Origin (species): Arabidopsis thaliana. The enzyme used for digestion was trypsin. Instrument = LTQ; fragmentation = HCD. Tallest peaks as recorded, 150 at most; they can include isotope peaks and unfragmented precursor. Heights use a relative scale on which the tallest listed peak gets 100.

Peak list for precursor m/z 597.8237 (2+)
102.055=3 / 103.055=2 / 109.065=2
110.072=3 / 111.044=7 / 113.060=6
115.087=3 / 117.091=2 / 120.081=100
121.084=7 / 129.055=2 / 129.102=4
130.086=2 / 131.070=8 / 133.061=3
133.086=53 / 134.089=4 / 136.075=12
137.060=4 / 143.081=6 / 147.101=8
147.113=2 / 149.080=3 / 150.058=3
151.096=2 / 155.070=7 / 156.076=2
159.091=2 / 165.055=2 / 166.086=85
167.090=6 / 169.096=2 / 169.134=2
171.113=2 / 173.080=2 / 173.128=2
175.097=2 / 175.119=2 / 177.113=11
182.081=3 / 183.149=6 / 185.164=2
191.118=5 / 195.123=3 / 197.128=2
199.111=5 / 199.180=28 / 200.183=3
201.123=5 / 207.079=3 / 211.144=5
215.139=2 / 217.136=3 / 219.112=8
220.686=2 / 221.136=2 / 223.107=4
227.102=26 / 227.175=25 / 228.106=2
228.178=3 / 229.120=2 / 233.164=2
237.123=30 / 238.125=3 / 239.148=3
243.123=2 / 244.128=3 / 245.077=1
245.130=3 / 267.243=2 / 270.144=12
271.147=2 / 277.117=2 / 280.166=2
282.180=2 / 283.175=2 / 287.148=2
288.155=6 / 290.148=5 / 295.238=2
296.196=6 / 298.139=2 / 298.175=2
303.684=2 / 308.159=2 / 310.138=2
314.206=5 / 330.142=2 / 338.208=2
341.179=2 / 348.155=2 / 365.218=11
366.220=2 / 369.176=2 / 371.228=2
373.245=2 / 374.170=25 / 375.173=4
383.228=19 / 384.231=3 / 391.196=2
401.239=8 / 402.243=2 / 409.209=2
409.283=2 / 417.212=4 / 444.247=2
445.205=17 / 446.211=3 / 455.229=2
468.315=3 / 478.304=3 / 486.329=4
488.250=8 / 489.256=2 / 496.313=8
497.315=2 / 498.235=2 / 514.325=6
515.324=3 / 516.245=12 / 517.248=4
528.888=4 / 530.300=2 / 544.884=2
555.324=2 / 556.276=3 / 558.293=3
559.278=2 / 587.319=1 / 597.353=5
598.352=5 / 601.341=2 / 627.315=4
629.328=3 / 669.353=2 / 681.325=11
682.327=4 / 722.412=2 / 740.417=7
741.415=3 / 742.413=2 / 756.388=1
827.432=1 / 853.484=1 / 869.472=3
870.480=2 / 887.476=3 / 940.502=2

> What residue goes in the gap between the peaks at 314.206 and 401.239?
A gap of 87.033 fits serine (S), residue mass 87.032.

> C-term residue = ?
F, phenylalanine.

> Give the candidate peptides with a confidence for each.
* LLSSIPEFAAF, probability 99%

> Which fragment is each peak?
y1: 166.086
y2: 237.123
y3: 308.159
y4: 455.229
y6: 681.325
b2: 227.175
b3: 314.206
b4: 401.239
b5: 514.325
b7: 740.417
y2-18: 219.112
y3-18: 290.148
b3-18: 296.196
b4-18: 383.228
b5-18: 496.313
b7-18: 722.412
b8-18: 869.472
a2: 199.180
a4: 373.245
a5: 486.329
internal AA-28: 115.087
internal AA: 143.081
internal LS-28: 173.128
internal IP-28: 183.149
internal LS: 201.123
internal IP: 211.144
internal PE: 227.102
internal LSS-18: 270.144
internal EF: 277.117
internal SIP-18: 280.166
internal LSS: 288.155
internal SIP: 298.175
internal EFA-18: 330.142
internal EFA: 348.155
internal PEF: 374.170
internal PEFA: 445.205
internal PEFAA: 516.245
immonium E: 102.055
immonium F: 120.081
immonium F iso1: 121.084
y1 iso1: 167.090
a2 iso1: 200.183
internal PE iso1: 228.106
b2 iso1: 228.178
y2 iso1: 238.125
internal LSS-18 iso1: 271.147
internal PEF iso1: 375.173
b4-18 iso1: 384.231
b4 iso1: 402.243
internal PEFA iso1: 446.211
b5-18 iso1: 497.315
b5 iso1: 515.324
internal PEFAA iso1: 517.248
y6 iso1: 682.327
b7 iso1: 741.415
b7 iso2: 742.413
b8-18 iso1: 870.480